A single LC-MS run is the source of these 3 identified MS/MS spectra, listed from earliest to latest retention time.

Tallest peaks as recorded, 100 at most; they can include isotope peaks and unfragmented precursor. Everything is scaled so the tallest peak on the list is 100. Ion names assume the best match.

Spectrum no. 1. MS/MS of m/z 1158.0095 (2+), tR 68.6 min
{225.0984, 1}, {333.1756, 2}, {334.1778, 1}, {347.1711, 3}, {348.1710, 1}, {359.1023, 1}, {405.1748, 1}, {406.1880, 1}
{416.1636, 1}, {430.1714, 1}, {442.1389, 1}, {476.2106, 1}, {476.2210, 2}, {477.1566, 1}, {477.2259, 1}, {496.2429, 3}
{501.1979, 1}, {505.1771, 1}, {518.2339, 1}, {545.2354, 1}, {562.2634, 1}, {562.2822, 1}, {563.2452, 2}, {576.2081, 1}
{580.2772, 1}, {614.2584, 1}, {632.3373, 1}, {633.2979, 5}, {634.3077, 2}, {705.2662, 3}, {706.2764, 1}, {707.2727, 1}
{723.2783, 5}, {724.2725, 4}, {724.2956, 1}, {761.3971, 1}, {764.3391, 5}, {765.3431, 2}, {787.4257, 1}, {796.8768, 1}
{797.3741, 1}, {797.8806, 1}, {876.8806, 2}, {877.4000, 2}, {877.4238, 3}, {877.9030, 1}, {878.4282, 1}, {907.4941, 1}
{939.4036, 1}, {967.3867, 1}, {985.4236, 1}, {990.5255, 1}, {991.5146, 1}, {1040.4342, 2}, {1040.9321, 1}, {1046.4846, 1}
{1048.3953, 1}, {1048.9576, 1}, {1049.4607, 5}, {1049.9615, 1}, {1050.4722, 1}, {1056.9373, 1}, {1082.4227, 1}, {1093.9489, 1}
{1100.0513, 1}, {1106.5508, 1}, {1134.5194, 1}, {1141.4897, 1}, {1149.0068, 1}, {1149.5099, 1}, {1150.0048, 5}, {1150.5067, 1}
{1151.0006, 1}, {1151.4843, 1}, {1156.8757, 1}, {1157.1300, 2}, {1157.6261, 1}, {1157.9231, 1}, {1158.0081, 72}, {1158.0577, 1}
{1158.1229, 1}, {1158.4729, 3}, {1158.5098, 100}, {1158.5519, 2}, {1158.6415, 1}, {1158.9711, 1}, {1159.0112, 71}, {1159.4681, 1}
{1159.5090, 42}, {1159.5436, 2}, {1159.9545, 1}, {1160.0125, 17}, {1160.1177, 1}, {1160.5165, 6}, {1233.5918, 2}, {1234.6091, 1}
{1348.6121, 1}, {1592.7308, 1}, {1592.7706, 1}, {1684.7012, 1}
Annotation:
y3 +EGK: 333.1756
y4 +Y: 496.2429
y5 +H: 633.2979
y6 +M: 764.3391
y7 +L: 877.4238
y8 +I: 990.5255
y10 +QD: 1233.5918
y11 +D: 1348.6121
y13 +PF: 1592.7308
y13^2: 796.8768
y14^2 +C[+57.0215]: 876.8806
y17^2 +QES: 1048.9576
b3 +AFQ: 347.1711
b4 +E: 476.2106
b5 +S: 563.2452
b6 +C[+57.0215]: 723.2783
b8 +PF: 967.3867
b9 +D: 1082.4227
y17-NH3^2: 1040.4342
b5-H2O: 545.2354
b6-H2O: 705.2662
a8: 939.4036
precursor-H2O^2: 1149.0068
precursor^2: 1158.0081
internal FQE: 405.1748
internal HYE: 430.1714
y3 iso1: 334.1778
b3 iso1: 348.1710
y6 iso1: 765.3431
y13^2 iso1: 797.3741
y13^2 iso2: 797.8806
y7 iso1: 878.4282
y17-NH3^2 iso1: 1040.9321
precursor-H2O^2 iso1: 1149.5099
Best match: AFQESC[+57.0215]PFDQDILMHYEGK [0.99]
Matched intensity: 30% | Order not fixed by the main ion series: A1-F2, P7-F8, Q10-D11, E17-K19

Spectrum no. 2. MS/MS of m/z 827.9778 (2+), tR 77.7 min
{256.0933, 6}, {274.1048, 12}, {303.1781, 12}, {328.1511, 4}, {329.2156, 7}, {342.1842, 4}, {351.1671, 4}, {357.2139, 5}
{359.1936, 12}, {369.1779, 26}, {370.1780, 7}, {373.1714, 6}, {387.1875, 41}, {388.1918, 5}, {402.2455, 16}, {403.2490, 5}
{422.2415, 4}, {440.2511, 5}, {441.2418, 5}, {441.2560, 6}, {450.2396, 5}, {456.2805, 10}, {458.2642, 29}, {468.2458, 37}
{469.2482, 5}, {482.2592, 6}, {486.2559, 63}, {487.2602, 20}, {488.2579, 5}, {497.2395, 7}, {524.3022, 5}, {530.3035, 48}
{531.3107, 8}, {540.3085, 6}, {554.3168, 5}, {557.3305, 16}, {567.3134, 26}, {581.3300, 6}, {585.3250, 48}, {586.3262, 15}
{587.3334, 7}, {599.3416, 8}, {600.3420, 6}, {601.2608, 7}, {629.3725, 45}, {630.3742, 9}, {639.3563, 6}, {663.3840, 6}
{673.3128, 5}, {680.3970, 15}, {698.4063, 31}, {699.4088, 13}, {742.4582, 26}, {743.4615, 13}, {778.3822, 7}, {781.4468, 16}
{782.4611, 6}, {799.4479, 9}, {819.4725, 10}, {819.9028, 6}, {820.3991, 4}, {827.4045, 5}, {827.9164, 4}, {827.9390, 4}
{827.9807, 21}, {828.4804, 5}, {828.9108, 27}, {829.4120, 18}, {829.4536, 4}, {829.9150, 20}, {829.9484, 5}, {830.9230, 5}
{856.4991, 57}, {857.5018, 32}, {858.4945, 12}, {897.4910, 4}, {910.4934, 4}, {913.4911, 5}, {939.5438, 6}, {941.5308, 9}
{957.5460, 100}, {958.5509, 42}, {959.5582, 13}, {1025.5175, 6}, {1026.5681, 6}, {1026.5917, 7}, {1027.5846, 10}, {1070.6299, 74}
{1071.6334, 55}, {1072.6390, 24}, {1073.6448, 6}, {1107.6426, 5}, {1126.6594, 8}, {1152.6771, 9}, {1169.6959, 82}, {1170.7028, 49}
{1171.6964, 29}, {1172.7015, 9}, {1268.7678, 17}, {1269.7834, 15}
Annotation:
y2 +QR: 303.1781
y3 +V: 402.2455
y4 +Q: 530.3035
y5 +V: 629.3725
y6 +L: 742.4582
y7 +N: 856.4991
y8 +T: 957.5460
y9 +L: 1070.6299
y10 +V: 1169.6959
y11 +V: 1268.7678
b3 +EGS: 274.1048
b4 +L: 387.1875
b5 +V: 486.2559
b6 +V: 585.3250
b7 +L: 698.4063
b8 +T: 799.4479
b9 +N: 913.4911
b10 +L: 1026.5917
y8-H2O: 939.5438
y10-NH3: 1152.6771
b3-H2O: 256.0933
b4-H2O: 369.1779
b5-H2O: 468.2458
b6-H2O: 567.3134
b7-H2O: 680.3970
b8-H2O: 781.4468
b11-H2O: 1107.6426
a4: 359.1936
a5: 458.2642
a6: 557.3305
precursor-NH3^2: 819.4725
precursor^2: 827.9807
internal GSLV: 357.2139
b4-H2O iso1: 370.1780
b4 iso1: 388.1918
y3 iso1: 403.2490
b5-H2O iso1: 469.2482
b5 iso1: 487.2602
y4 iso1: 531.3107
b6 iso1: 586.3262
b6 iso2: 587.3334
y5 iso1: 630.3742
b7 iso1: 699.4088
y6 iso1: 743.4615
precursor^2 iso1: 828.4804
y7 iso1: 857.5018
y8 iso1: 958.5509
y8 iso2: 959.5582
y9 iso1: 1071.6334
y9 iso2: 1072.6390
y9 iso3: 1073.6448
y10 iso1: 1170.7028
y10 iso2: 1171.6964
y10 iso3: 1172.7015
Best match: EGSLVVLTNLVQVQR [0.99]
Matched intensity: 80% | Order not fixed by the main ion series: E1-S3, Q14-R15

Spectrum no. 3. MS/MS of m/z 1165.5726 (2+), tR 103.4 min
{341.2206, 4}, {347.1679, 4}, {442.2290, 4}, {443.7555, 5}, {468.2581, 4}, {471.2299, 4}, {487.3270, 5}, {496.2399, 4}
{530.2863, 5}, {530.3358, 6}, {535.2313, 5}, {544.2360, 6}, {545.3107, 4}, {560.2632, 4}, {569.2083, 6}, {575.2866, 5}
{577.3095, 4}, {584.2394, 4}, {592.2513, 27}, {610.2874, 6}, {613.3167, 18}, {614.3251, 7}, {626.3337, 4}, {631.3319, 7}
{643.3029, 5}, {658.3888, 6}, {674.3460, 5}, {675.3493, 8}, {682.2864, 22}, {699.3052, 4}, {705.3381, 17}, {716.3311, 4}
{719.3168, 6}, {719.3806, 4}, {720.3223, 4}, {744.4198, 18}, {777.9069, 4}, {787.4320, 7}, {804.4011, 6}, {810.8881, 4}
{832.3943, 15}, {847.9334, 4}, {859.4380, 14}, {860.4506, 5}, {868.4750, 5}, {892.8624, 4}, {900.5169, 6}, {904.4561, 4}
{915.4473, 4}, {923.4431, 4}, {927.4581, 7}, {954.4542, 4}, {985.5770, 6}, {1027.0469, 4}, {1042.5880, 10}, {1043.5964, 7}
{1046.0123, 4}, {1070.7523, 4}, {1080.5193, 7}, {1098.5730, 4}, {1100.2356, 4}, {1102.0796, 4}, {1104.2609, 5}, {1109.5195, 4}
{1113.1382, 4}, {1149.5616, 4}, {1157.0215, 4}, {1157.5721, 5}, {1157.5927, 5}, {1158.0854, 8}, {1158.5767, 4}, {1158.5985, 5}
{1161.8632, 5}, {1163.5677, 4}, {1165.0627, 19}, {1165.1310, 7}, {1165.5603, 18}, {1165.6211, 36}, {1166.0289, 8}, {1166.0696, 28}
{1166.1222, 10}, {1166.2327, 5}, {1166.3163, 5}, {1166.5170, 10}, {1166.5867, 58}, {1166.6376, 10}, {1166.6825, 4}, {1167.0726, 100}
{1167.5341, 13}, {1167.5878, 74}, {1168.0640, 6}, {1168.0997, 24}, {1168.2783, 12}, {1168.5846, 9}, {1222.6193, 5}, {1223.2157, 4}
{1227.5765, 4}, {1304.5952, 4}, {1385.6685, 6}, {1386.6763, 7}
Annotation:
y4: 535.2313
y5 +G: 592.2513
y6 +I: 705.3381
y9 +DFL: 1080.5193
y10 +F: 1227.5765
y12 +SA: 1385.6685
b7: 832.3943
b8-H2O: 927.4581
a7: 804.4011
y12 iso1: 1386.6763
Best match: LLLDMMDLSAFDFLIGNMDR [0.90]
Matched intensity: 11% | Order not fixed by the main ion series: L1-D7, S9-A10, D12-L14, N17-R20

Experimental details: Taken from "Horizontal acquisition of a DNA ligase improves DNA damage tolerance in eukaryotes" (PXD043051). Derived from Adineta vaga. Recorded for this sample: material: whole animal soluble protein extract. Peptides were produced with trypsin as the protease. These spectra were measured on timsTOF Pro.